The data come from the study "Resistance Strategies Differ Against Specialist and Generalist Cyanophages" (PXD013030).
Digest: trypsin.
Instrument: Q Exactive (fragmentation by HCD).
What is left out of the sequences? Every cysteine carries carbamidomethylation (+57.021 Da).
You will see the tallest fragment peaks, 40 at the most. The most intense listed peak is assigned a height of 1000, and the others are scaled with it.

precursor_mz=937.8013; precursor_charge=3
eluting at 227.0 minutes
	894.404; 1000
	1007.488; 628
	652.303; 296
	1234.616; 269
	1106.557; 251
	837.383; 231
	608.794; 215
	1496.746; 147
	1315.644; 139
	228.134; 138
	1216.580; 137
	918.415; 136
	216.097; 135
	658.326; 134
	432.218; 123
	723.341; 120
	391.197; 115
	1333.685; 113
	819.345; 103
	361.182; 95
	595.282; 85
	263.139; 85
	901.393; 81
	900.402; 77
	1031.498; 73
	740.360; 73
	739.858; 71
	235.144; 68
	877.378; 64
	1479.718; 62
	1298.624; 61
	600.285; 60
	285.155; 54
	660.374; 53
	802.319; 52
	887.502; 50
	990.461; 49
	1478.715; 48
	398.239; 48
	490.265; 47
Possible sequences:
1. NTESSTQAVINAVYVQVLGNAGYAGER (prob. 0.99)
Modifications: none
Molecular formula: C120H191N35O43
Calculated mass: 2810.3835 Da
Intensity explained: 90%
Backbone bonds with an ion: 17 of 26
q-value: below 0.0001
Stretches of unproven order: N1-T2, E3-A8, N11-A12, G25-R27
Explained peaks:
  216.097 b2
  228.134 internal-IN
  235.144 internal-VY-CO
  263.139 internal-VY
  285.155 internal-NAV
  361.182 y3
  391.197 internal-YVQ
  398.239 internal-AVIN
  432.218 y4
  490.265 internal-VYVQ
  595.282 y5
  652.303 y6
  723.341 y7
  740.360 y14-NH3 2+
  802.319 b8-NH3
  819.345 b8
  837.383 y8
  877.378 y9-NH3
  894.404 y9
  900.402 b9-H2O
  901.393 b9-NH3
  918.415 b9
  990.461 y10-NH3
  1007.488 y10
  1031.498 b10
  1106.557 y11
  1216.580 b12
  1234.616 y12
  1298.624 b13-NH3
  1315.644 b13
  1333.685 y13
  1478.715 b14
  1479.718 y14-NH3
  1496.746 y14